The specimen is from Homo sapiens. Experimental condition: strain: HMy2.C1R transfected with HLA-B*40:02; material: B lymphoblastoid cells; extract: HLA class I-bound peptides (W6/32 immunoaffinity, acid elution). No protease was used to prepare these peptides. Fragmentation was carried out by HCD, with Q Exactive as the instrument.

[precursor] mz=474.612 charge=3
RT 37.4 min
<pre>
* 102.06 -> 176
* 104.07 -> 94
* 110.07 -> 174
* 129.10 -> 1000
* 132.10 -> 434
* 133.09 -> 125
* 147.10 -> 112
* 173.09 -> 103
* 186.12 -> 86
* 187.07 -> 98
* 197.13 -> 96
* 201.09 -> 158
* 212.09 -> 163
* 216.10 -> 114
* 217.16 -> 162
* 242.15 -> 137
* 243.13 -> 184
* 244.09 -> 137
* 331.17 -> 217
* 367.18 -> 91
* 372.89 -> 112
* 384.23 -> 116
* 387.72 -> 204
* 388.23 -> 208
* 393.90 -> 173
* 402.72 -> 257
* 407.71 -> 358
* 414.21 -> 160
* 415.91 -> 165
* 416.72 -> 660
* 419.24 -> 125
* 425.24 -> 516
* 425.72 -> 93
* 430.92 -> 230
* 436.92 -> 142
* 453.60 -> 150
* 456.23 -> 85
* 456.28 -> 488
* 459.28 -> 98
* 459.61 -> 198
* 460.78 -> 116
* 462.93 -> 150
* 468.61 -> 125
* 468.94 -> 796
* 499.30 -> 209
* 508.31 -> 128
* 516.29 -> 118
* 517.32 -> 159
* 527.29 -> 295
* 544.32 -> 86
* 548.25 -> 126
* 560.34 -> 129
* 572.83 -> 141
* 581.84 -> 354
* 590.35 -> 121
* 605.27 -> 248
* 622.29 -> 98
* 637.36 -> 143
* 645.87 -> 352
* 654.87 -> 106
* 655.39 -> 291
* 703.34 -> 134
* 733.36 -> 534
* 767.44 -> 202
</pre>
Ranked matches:
1) REQLKHKLEQL - 99%
Molecular formula: C62H108N20O18 | Monoisotopic mass: 1420.8150 Da | Explained intensity: 37% | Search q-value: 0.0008 | Protein: Myc proto-oncogene protein (MYC, P01106) | Organism: Homo sapiens | Order not fixed by the main ion series: R1-Q3, H6-K7
Identified fragments:
ion	m/z
y1	132.10
y6	767.44
y6^2	384.23
b3	414.21
b4	527.29
b5	655.39
b7^2	460.78
b8^2	517.32
b9^2	581.84
b10^2	645.87
y2-H2O	242.15
y2-NH3	243.13
y9-NH3^2	560.34
b6-H2O^2	387.72
b8-H2O^2	508.31
b9-H2O^2	572.83
b10-NH3^2	637.36
a4	499.30
precursor-H2O^3	468.61
precursor-NH3^3	468.94
imm. E	102.06
imm. H	110.07